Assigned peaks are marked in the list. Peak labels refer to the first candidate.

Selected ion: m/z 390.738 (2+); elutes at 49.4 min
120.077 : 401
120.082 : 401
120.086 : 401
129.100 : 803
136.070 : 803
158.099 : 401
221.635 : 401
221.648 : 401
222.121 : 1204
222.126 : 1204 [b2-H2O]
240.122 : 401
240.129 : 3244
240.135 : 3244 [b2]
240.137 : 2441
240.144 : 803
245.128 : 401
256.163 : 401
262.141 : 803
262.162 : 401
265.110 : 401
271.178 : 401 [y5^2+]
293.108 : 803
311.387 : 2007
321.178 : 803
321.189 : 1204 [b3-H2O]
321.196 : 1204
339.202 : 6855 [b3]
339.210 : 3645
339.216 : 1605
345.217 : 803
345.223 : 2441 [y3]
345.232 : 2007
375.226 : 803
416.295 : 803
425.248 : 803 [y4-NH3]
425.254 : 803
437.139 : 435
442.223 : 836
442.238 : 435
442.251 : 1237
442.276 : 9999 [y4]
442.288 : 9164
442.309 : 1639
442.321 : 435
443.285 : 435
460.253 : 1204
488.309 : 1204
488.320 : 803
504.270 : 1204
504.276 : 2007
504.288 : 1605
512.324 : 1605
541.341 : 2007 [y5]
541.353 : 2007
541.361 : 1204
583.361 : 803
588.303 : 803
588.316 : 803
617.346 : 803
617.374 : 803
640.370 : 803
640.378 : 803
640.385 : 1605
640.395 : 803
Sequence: [Gln->pyro-Glu]-QKVPGLR
Conf.: 0.70
Precursor neutral mass: 779.461 Da

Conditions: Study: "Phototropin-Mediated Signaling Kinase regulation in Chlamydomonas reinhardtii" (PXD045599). Sample source (organism): Chlamydomonas reinhardtii. Proteins were cut into peptides with trypsin. The spectra were recorded on TripleTOF 5600.